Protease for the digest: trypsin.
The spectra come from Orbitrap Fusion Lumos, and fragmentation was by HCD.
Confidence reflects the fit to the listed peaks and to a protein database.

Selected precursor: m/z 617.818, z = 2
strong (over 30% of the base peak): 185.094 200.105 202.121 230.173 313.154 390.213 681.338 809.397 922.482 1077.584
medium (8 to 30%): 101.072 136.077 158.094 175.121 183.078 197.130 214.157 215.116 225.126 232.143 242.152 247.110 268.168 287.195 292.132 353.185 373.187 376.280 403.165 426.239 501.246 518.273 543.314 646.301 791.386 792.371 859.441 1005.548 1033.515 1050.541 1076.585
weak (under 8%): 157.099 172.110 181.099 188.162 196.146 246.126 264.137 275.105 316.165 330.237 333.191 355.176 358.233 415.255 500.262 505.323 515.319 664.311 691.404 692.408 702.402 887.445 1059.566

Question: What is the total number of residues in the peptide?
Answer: Residue count: 11.

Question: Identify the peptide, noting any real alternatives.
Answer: [Acetyl]-AAQLQYQGTGR (99%)

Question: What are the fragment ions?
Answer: y1 +R 175.121, y2 +G 232.143, y3 +T 333.191, y4 +G 390.213, y5 +Q 518.273, y6 +Y 681.338, y7 +Q 809.397, y8 +L 922.482, y9 +Q 1050.541, b2 +[Acetyl]-AA 185.094, b3 +Q 313.154, b4 +L 426.239, y1-17 158.094, y2-17 215.116, y3-17 316.165, y4-17 373.187, y5-18 500.262, y5-17 501.246, y6-17 664.311, y7-18 791.386, y7-17 792.371, y9-17 1033.515, a2 157.099, int. AQ-28 172.110, int. AQ 200.105, int. QL-28 214.157, int. QL 242.152, int. QY-28 264.137, int. QY 292.132, imm Q 101.072, imm Y 136.077

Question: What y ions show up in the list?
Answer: y1, y2, y3, y4, y5, y6, y7, y8 and y9.

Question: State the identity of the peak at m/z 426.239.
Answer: It is b4 at m/z 426.239: the first 4 residues (AAQL), charge 1+.